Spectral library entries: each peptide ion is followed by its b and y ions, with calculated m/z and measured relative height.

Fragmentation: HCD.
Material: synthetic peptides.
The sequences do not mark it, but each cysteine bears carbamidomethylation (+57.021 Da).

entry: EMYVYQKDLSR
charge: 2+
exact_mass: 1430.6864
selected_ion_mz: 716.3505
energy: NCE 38
m_z: [909.4789, 261.0904, 375.2350, 746.4155, 1008.5472, 618.3569, 1171.6106, 490.2620, 175.1190, 424.1537, 455.2431, 262.1510, 504.7773, 586.3090, 373.7114, 523.2221]
rel: [100.0, 69.0, 51.0, 39.0, 39.0, 35.0, 23.0, 22.0, 20.0, 20.0, 10.0, 8.0, 5.0, 4.0, 2.0, 2.0]
ann: ["y(7)", "b(2)", "y(3)", "y(6)", "y(8)", "y(5)", "y(9)", "y(4)", "y(1)", "b(3)", "y(7)^2+", "y(2)", "y(8)^2+", "y(9)^2+", "y(6)^2+", "b(4)"]

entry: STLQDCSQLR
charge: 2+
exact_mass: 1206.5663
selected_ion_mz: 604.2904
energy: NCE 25
m_z: [778.3512, 906.4098, 510.2506, 663.3243, 1019.4938, 453.7085, 189.0870, 175.1190, 503.2936, 288.2030, 430.2296, 302.1711, 416.2616, 545.2566, 560.7744, 705.2872, 1033.4619, 332.1658]
rel: [100.0, 79.0, 78.0, 30.0, 27.0, 25.0, 22.0, 18.0, 15.0, 12.0, 11.0, 8.0, 7.0, 7.0, 5.0, 2.0, 2.0, 1.0]
ann: ["y(6)", "y(7)", "y(8)^2+", "y(5)", "y(8)", "y(7)^2+", "b(2)", "y(1)", "y(4)", "y(2)", "b(4)", "b(3)", "y(3)", "b(5)", "y(9)^2+", "b(6)", "b(9)", "y(5)^2+"]

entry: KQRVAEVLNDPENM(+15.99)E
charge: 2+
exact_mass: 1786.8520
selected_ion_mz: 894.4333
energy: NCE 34
m_z: [1153.6324, 635.2341, 712.4100, 295.0958, 409.1388, 811.4785, 1038.6055, 577.3198, 924.5625, 583.3674, 747.3890, 1379.7278, 413.2619, 690.3675, 512.3303, 750.2610, 820.9067, 148.0604, 406.2429, 519.8063, 462.7849, 538.1813, 625.8462, 1250.6852, 1493.7706, 257.1608]
rel: [100.0, 59.0, 29.0, 25.0, 25.0, 23.0, 23.0, 20.0, 20.0, 9.0, 9.0, 9.0, 8.0, 6.0, 5.0, 5.0, 4.0, 3.0, 3.0, 3.0, 2.0, 2.0, 2.0, 2.0, 2.0, 1.0]
ann: ["b(10)", "y(5)", "b(6)", "y(2)", "y(3)", "b(7)", "b(9)", "b(10)^2+", "b(8)", "b(5)", "b(13)^2+", "b(12)", "b(3)", "b(12)^2+", "b(4)", "y(6)", "b(14)^2+", "y(1)", "b(7)^2+", "b(9)^2+", "b(8)^2+", "y(4)", "b(11)^2+", "b(11)", "b(13)", "b(2)"]

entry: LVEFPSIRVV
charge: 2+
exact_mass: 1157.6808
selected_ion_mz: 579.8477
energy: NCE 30
m_z: [670.4246, 946.5356, 213.1598, 817.4930, 342.2024, 335.7159, 409.2502, 573.3719, 118.0863, 489.2708, 1045.6040, 373.2558, 486.3398]
rel: [100.0, 58.0, 53.0, 38.0, 36.0, 29.0, 7.0, 7.0, 5.0, 4.0, 4.0, 3.0, 2.0]
ann: ["y(6)", "y(8)", "b(2)", "y(7)", "b(3)", "y(6)^2+", "y(7)^2+", "y(5)", "y(1)", "b(4)", "y(9)", "y(3)", "y(4)"]

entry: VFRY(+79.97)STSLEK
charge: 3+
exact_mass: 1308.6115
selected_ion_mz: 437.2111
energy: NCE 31
m_z: [605.7788, 147.1128, 532.2446, 276.1554, 476.2715, 389.2395, 577.3192, 403.2452, 646.2749, 664.3512, 733.3069, 921.3866]
rel: [100.0, 24.0, 19.0, 15.0, 15.0, 7.0, 6.0, 3.0, 2.0, 2.0, 2.0, 2.0]
ann: ["y(9)^2+", "y(1)", "y(8)^2+", "y(2)", "y(4)", "y(3)", "y(5)", "b(3)", "b(4)", "y(6)", "b(5)", "b(7)"]

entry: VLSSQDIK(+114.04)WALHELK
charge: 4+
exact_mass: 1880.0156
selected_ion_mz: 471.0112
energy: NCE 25
m_z: [556.9617, 791.4229, 683.8775, 747.9068, 569.8220, 213.1598, 834.9388, 594.6563, 527.9510, 626.3641, 493.2693, 639.3824, 710.4196, 896.4988, 526.2984, 260.1969, 448.7531, 147.1128, 417.9118, 498.9403, 630.3093, 355.7134, 389.2395, 456.2541, 320.1949, 1138.6367, 263.6528]
rel: [100.0, 53.0, 51.0, 47.0, 37.0, 35.0, 35.0, 29.0, 20.0, 19.0, 15.0, 15.0, 15.0, 15.0, 14.0, 13.0, 13.0, 7.0, 6.0, 6.0, 6.0, 5.0, 4.0, 3.0, 2.0, 2.0, 1.0]
ann: ["y(13)^3+", "y(12)^2+", "y(10)^2+", "y(11)^2+", "y(8)^2+", "b(2)", "y(13)^2+", "y(14)^3+", "y(12)^3+", "y(9)^2+", "b(8)^2+", "y(5)", "y(6)", "y(7)", "y(4)", "y(2)", "y(7)^2+", "y(1)", "y(9)^3+", "y(11)^3+", "b(6)", "y(6)^2+", "y(3)", "y(10)^3+", "y(5)^2+", "y(8)", "y(4)^2+"]

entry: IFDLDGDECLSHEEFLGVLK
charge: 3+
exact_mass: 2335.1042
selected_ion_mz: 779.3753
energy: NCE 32
m_z: [376.1867, 1038.4832, 924.4276, 260.1969, 866.9142, 261.1598, 1158.6154, 416.2867, 147.1128, 980.9697, 1071.5834, 1112.0173, 780.8900, 529.3708, 934.5244, 676.4392, 716.3687, 1271.6995, 359.2653, 805.4818, 1431.7301, 838.4034]
rel: [100.0, 94.0, 72.0, 70.0, 70.0, 60.0, 48.0, 45.0, 41.0, 38.0, 36.0, 35.0, 29.0, 19.0, 19.0, 18.0, 18.0, 15.0, 12.0, 11.0, 6.0, 5.0]
ann: ["b(3)", "y(18)^2+", "y(16)^2+", "y(2)", "y(15)^2+", "b(2)", "y(10)", "y(4)", "y(1)", "y(17)^2+", "y(9)", "y(19)^2+", "y(13)^2+", "y(5)", "y(8)", "y(6)", "y(12)^2+", "y(11)", "y(3)", "y(7)", "y(12)", "y(14)^2+"]

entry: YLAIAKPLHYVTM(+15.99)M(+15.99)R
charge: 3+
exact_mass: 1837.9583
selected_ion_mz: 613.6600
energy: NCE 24
m_z: [781.9127, 689.8521, 277.1547, 746.3942, 348.1918, 590.2861, 832.3692, 504.3055, 654.3336, 669.3058, 585.8372, 838.4548, 570.2374, 461.2758, 635.3713, 1179.5649, 175.1190, 416.6882, 485.2177, 1007.6036, 870.5447]
rel: [100.0, 35.0, 31.0, 27.0, 17.0, 10.0, 10.0, 9.0, 9.0, 9.0, 7.0, 7.0, 6.0, 3.0, 3.0, 3.0, 2.0, 2.0, 2.0, 2.0, 1.0]
ann: ["y(13)^2+", "y(11)^2+", "b(2)", "y(12)^2+", "b(3)", "y(9)^2+", "y(6)", "b(9)^2+", "y(10)^2+", "y(5)", "b(10)^2+", "y(14)^2+", "y(4)", "b(4)", "b(11)^2+", "y(9)", "y(1)", "y(6)^2+", "y(7)^2+", "b(9)", "b(8)"]

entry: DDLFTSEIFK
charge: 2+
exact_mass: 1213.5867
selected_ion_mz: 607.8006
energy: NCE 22
m_z: [871.4560, 724.3876, 344.1452, 231.0612, 623.3399, 491.2137, 984.5400, 492.7737, 294.1812, 592.2613, 147.1128, 536.3079, 407.2653, 436.2316, 921.4200, 1068.4884, 808.3359]
rel: [100.0, 95.0, 61.0, 25.0, 22.0, 16.0, 16.0, 14.0, 9.0, 7.0, 6.0, 4.0, 3.0, 2.0, 2.0, 2.0, 1.0]
ann: ["y(7)", "y(6)", "b(3)", "b(2)", "y(5)", "b(4)", "y(8)", "y(8)^2+", "y(2)", "b(5)", "y(1)", "y(4)", "y(3)", "y(7)^2+", "b(8)", "b(9)", "b(7)"]

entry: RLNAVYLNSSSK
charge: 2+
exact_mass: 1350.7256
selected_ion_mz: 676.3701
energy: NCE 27
m_z: [234.1448, 717.4042, 554.3409, 830.4883, 1118.5953, 1205.6273, 944.5312, 147.1128, 321.1768, 408.2089, 522.2518, 798.3992, 1031.5632, 635.3359, 516.2853, 472.7693, 415.7478, 455.2725, 897.4677, 1195.6317, 359.2057, 384.2354, 968.5048, 1082.5476, 270.1924]
rel: [100.0, 86.0, 85.0, 80.0, 73.0, 67.0, 65.0, 60.0, 59.0, 59.0, 53.0, 44.0, 43.0, 39.0, 28.0, 15.0, 14.0, 13.0, 10.0, 9.0, 8.0, 7.0, 5.0, 5.0, 4.0]
ann: ["y(2)", "b(6)", "b(5)", "b(7)", "b(10)", "b(11)", "b(8)", "y(1)", "y(3)", "y(4)", "y(5)", "y(7)", "b(9)", "y(6)", "b(9)^2+", "b(8)^2+", "b(7)^2+", "b(4)", "y(8)", "y(11)", "b(6)^2+", "b(3)", "y(9)", "y(10)", "b(2)"]